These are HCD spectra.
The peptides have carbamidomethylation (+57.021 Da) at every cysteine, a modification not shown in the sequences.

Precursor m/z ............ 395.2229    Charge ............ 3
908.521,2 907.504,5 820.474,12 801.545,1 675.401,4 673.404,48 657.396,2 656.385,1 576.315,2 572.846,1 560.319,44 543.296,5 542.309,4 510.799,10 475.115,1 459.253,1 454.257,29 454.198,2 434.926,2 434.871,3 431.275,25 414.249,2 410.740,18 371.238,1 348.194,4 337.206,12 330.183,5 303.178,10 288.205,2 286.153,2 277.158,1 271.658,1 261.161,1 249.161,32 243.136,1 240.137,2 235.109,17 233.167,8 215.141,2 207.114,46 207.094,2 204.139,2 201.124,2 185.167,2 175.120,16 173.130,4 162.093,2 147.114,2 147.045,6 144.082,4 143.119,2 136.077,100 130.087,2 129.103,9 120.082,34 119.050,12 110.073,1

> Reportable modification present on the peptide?
None to report.

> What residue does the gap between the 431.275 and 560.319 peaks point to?
The match is glutamate (E): gap 129.044, residue mass 129.043.

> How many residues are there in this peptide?
9 residues.

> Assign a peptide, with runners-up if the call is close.
1. YLSFLEKRQ 0.99

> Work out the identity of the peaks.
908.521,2[unknown] 907.504,5[y7+] 820.474,12[y6+] 801.545,1[unknown] 675.401,4[unknown] 673.404,48[y5+] 657.396,2[unknown] 656.385,1[unknown] 576.315,2[unknown] 572.846,1[unknown] 560.319,44[y4+] 543.296,5[y4-NH3+] 542.309,4[y4-H2O+] 510.799,10[y8++] 475.115,1[unknown] 459.253,1[unknown] 454.257,29[y7++] 454.198,2[unknown] 434.926,2[unknown] 434.871,3[unknown] 431.275,25[y3+] 414.249,2[y3-NH3+] 410.740,18[y6++] 371.238,1[unknown] 348.194,4[internal LSF] 337.206,12[y5++] 330.183,5[internal LSF-H2O] 303.178,10[y2+] 288.205,2[unknown] 286.153,2[y2-NH3+] 277.158,1[b2+] 271.658,1[y4-H2O++] 261.161,1[internal FL] 249.161,32[a2+] 243.136,1[internal LE] 240.137,2[unknown] 235.109,17[internal SF] 233.167,8[internal FL-CO] 215.141,2[internal LE-CO] 207.114,46[internal SF-CO] 207.094,2[unknown] 204.139,2[unknown] 201.124,2[internal LS] 185.167,2[unknown] 175.120,16[unknown] 173.130,4[internal LS-CO] 162.093,2[unknown] 147.114,2[unknown] 147.045,6[unknown] 144.082,4[unknown] 143.119,2[unknown] 136.077,100[Imm-Y] 130.087,2[unknown] 129.103,9[unknown] 120.082,34[Imm-F] 119.050,12[unknown] 110.073,1[unknown]

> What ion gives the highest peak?
Peak m/z 136.077 -> Imm-Y: the immonium ion of tyrosine.

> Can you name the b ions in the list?
b2.

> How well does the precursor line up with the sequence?
Using the theoretical m/z of 395.2205, one obtains an error of +6.0 ppm.